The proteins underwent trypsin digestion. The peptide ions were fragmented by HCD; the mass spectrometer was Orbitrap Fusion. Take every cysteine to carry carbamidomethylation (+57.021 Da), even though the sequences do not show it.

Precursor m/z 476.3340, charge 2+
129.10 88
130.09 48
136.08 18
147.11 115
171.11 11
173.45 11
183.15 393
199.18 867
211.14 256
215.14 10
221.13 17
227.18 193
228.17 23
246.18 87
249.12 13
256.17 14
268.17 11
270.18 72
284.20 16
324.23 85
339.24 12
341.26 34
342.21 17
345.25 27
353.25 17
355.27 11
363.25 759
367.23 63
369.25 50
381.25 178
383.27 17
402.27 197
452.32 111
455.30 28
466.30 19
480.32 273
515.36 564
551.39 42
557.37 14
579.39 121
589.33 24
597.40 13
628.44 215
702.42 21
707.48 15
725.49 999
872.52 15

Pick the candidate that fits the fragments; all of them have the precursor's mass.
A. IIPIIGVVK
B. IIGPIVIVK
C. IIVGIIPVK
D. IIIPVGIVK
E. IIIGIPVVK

The answer is A.

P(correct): 99%
Ions assigned:
ion	m/z
y(1) +K	147.11
y(2) +V	246.18
y(3) +V	345.25
y(4) +G	402.27
y(5) +I	515.36
y(6) +I	628.44
y(7) +P	725.49
y(7)++	363.25
b(2) +II	227.18
b(3) +P	324.23
y(1)-H2O	129.10
y(1)-NH3	130.09
y(2)-H2O	228.17
a(2)	199.18
int. IG	171.11
int. IP-CO	183.15
int. IP	211.14
int. GVV	256.17
int. IGV	270.18
int. IIG	284.20
int. IGVV	369.25
int. PIIG	381.25
int. IIGV	383.27
int. PIIGV	480.32
int. PIIGVV	579.39